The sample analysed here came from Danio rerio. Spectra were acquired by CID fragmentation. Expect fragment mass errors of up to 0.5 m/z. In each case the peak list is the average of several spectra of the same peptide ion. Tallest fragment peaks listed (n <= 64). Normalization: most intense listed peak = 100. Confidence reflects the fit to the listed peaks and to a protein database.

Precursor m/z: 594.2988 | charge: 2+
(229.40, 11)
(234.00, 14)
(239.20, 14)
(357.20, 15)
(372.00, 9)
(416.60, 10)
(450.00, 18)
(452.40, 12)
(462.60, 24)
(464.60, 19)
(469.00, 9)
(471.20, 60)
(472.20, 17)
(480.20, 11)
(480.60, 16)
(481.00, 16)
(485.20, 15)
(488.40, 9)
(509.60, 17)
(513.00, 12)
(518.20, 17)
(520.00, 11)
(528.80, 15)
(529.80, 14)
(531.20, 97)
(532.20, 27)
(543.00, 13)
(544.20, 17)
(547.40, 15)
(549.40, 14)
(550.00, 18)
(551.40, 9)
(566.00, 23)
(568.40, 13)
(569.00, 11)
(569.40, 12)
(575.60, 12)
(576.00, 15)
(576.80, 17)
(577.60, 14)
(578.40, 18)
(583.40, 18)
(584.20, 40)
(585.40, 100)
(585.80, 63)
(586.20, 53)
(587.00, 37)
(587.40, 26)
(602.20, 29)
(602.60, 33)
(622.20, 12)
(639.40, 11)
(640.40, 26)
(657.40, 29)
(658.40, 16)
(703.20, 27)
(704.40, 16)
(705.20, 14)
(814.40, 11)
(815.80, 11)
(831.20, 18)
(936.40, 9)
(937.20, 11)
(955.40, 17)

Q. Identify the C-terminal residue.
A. Lysine [K].

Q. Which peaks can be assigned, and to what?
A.
234.00  y2
531.20  y5
602.20  y6
703.20  y7
831.20  y8
357.20  b3
485.20  b4
657.40  b6
936.40  b9-H2O
585.40  p-H2O++
532.20  y5 M+1
658.40  b6 M+1

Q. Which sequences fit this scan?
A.
* LDQQTAPAESK (99%)

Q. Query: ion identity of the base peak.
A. For m/z 585.40, the assignment is p-H2O++: the whole peptide after loss of water.

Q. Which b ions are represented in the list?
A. b3, b4 and b6.